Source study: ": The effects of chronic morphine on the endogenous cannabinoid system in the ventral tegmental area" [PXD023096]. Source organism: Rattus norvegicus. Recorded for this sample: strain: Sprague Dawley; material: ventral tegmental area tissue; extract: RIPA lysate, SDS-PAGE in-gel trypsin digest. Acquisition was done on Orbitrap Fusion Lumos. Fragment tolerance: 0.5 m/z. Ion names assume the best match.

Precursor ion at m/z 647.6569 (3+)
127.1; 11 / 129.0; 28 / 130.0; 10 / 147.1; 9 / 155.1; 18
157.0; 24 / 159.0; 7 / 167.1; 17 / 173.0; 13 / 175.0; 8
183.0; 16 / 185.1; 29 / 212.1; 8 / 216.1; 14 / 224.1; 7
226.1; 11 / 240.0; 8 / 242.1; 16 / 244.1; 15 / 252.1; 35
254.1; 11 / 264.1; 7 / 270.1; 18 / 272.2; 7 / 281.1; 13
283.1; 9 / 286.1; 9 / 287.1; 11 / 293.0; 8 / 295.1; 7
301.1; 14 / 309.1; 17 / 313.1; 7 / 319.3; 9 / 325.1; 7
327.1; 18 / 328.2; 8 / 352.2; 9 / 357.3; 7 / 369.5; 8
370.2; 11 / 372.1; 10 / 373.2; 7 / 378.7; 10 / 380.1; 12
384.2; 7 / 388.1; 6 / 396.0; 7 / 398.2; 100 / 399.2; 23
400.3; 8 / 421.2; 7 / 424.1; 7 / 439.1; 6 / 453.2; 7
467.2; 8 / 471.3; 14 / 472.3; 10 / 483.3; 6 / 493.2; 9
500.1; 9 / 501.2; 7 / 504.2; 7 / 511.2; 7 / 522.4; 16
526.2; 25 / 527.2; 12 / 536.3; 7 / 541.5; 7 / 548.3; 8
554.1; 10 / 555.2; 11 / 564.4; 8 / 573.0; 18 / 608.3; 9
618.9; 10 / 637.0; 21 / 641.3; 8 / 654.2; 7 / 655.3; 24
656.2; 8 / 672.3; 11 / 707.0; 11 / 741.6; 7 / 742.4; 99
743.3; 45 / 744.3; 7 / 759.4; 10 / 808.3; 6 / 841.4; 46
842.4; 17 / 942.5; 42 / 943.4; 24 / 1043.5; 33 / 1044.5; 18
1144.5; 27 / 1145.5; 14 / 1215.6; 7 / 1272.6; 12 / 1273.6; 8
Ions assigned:
147.1: y1
244.1: y2
301.1: y3
398.2: y4
526.2: y5
655.3: y6
742.4: y7
841.4: y8
421.2: y8++
942.5: y9
1043.5: y10
522.4: y10++
1144.5: y11
573.0: y11++
1215.6: y12
608.3: y12++
1272.6: y13
637.0: y13++
672.3: y14++
759.4: y16++
183.0: b2
270.1: b3
327.1: b4
424.1: b5
511.2: b6
500.1: b12++
129.0: y1-H2O
226.1: y2-H2O
252.1: b3-H2O
309.1: b4-H2O
493.2: b6-H2O
155.1: a2
242.1: a3
656.2: y6 isotope
743.3: y7 isotope
842.4: y8 isotope
943.4: y9 isotope
1044.5: y10 isotope
1145.5: y11 isotope
1273.6: y13 isotope
Peptide call: [Gln->pyro-Glu]-QASGPSSAGATTTVSEKPGPK
Est. probability: 99%
Lower-ranked matches: none close
PTMs: cyclisation to pyroglutamate on the N-terminus
Formula: C81H133N23O32
Mass error: +0.1 ppm
Cleavages seen: 19 of 20
Source protein: CAP-Gly domain-containing linker protein 2 (Clip2, O55156)
Residues: 48-68
Protein's organism: Rattus norvegicus
Order not shown by the fragments: Q1-A2